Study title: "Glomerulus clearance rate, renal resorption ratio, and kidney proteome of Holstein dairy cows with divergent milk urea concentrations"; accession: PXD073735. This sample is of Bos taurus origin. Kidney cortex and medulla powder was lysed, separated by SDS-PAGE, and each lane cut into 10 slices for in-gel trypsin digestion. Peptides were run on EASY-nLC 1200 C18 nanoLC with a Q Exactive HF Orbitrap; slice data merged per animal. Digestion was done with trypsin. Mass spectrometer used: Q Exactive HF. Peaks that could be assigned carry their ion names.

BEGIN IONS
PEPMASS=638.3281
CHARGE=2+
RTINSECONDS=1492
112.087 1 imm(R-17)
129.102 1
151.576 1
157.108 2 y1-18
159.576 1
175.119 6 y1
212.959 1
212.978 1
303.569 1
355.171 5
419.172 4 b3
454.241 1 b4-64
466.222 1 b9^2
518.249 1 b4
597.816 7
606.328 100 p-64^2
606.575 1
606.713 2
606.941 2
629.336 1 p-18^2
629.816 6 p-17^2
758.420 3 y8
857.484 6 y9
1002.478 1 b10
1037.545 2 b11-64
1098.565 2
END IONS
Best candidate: RM[+15.9949]DVPSSAAAVR
How sure: high
Modified residues: oxidation on M2
Elemental formula: C51H90N18O18S
Calculated monoisotopic mass: 1274.6401 Da
Share of listed intensity explained: 84%
Backbone bonds with an ion: 5 of 11
Order not fixed by the main ion series: R1-D3, P5-A9